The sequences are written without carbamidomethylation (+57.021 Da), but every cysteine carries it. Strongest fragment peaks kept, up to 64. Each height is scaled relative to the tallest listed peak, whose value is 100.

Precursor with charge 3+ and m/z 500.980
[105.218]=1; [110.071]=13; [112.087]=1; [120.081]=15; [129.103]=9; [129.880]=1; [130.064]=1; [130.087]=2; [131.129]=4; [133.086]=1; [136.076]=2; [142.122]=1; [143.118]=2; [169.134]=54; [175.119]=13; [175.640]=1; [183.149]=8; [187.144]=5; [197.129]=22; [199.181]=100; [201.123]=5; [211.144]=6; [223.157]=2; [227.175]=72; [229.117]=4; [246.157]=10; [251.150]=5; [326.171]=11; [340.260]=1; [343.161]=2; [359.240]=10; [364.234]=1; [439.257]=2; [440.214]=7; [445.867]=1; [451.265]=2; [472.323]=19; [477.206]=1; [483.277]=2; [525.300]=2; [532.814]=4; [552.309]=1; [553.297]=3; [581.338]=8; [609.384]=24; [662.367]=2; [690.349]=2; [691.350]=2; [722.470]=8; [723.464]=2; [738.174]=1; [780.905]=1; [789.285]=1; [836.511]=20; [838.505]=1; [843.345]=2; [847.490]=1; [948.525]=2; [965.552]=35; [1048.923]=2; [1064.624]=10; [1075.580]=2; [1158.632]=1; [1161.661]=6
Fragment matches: 175.119: y1, 246.157: y2, 359.240: y3, 472.323: y4, 609.384: y5, 722.470: y6, 836.511: y7, 965.552: y8, 483.277: y8(2+), 1064.624: y9, 532.814: y9(2+), 1161.661: y10, 581.338: y10(2+), 227.175: b2, 340.260: b3, 948.525: y8-NH3, 199.181: a2, 169.134: int. PV-CO, 183.149: int. LP-CO, 197.129: int. PV, 201.123: int. VE-CO, 211.144: int. LP, 223.157: int. LH-CO, 229.117: int. VE, 251.150: int. LH, 326.171: int. PVE, 343.161: int. VEN, 364.234: int. LHL, 439.257: int. LPVE, 440.214: int. PVEN, 553.297: int. PVENL, 110.071: imm(H), 112.087: imm(R-NH3)
Likeliest peptide: LLLPVENLHLIAR, probability 0.99
Theoretical neutral mass: 1499.9188 Da
Explained intensity: 87%
Bonds covered: 11 of 12
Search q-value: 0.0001
Protein: Transcription-repair-coupling factor (mfd, O26066)
Stretches of unproven order: none

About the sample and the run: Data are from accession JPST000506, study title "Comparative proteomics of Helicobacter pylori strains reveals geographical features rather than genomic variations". Conditions of this sample: organism: Helicobacter pylori. The digestion used trypsin.